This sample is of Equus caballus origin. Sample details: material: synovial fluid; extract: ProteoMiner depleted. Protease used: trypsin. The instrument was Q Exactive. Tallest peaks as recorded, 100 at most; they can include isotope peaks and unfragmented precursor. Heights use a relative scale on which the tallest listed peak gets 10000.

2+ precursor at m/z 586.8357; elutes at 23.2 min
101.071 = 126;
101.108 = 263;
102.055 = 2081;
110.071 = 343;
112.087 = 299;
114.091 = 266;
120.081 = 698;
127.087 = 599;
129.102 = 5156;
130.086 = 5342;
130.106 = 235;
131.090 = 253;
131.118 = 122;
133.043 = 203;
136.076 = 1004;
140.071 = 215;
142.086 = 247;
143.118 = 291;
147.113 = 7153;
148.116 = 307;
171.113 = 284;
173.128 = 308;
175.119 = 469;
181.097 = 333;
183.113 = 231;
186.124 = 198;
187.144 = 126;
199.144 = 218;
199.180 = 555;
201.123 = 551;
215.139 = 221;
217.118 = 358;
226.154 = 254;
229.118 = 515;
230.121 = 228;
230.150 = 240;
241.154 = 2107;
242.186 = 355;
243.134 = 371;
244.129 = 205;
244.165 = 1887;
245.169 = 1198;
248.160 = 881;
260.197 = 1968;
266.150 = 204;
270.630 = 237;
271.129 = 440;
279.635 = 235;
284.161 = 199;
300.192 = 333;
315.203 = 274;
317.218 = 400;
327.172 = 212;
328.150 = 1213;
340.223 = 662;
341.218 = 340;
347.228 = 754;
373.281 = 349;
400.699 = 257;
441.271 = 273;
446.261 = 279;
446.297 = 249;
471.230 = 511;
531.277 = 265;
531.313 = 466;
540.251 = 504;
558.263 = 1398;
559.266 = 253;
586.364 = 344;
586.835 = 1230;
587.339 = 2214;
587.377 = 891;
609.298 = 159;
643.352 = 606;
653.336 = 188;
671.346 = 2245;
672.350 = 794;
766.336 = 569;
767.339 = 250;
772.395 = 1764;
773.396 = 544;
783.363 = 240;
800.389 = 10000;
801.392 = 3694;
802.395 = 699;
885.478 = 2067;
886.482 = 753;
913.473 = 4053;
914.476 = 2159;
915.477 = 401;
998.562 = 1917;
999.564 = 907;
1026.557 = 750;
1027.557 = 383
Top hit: [Carbamidomethyl]-RQESLELIK
Confidence in the match: 60%
Also possible: RQE[Carbamidomethyl]SLELIK - 5%
The doubt is over which residue is modified.
Precursor neutral mass: 1171.657 Da
Peak assignments (best match):
imm Q	101.071
imm K	101.108
imm E	102.055
imm R-NH3	112.087
y(1)-H2O	129.102
y(1)-NH3	130.086
y(1)-H2O 13C	130.106
y(1)-NH3 13C	131.090
y(1)	147.113
y(1) 13C	148.116
int SL-CO	173.128
int SL-H2O	183.113
int SL	201.123
int LE-CO	215.139
y(2)-H2O	242.186
int LE	243.134
y(2)	260.197
b(4)-H2O++	270.630
b(4)++	279.635
b(5)-H2O++	327.172
y(3)	373.281
b(6)++	400.699
b(3)	471.230
b(4)-H2O	540.251
b(4)	558.263
b(4) 13C	559.266
precursor++	586.835
a(5)	643.352
b(5)-H2O	653.336
b(5)	671.346
b(5) 13C	672.350
a(6)	772.395
a(6) 13C	773.396
b(6)-NH3	783.363
b(6)	800.389
b(6) 13C	801.392
b(6) 13C2	802.395
a(7)	885.478
a(7) 13C	886.482
b(7)	913.473
b(7) 13C	914.476
b(7) 13C2	915.477
a(8)	998.562
a(8) 13C	999.564
b(8)	1026.557
b(8) 13C	1027.557